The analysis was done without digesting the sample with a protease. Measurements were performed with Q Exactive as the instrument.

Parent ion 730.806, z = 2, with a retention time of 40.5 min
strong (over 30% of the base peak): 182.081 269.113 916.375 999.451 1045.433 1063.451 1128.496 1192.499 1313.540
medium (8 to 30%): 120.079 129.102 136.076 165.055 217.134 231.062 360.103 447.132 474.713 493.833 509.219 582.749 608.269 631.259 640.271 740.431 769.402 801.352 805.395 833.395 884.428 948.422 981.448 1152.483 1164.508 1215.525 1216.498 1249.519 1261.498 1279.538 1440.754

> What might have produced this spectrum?
FPM[Oxidation]RDGIDDESY (0.99)

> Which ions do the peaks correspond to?
immonium F = 120.079, immonium Y = 136.076, y1 = 182.081, a2 = 217.134, internal DD = 231.062, y2 = 269.113, internal DDE = 360.103, internal DDES = 447.132, b8^2 = 474.713, b11-H2O^2 = 631.259, b11^2 = 640.271, b7-CH4SO = 769.402, b7 = 833.395, b8-CH4SO = 884.428, b8 = 948.422, b9-CH4SO = 999.451, b9-H2O = 1045.433, b9 = 1063.451, b10-CH4SO = 1128.496, y10-CH4SO = 1152.483, b10 = 1192.499, b11-CH4SO = 1215.525, y10 = 1216.498, b11-H2O = 1261.498, b11 = 1279.538, y11 = 1313.540

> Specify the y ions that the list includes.
y1, y2, y10 and y11.

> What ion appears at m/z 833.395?
The identity of the m/z 833.395 peak is b7: the first 7 residues (FPMRDGI), charge 1+.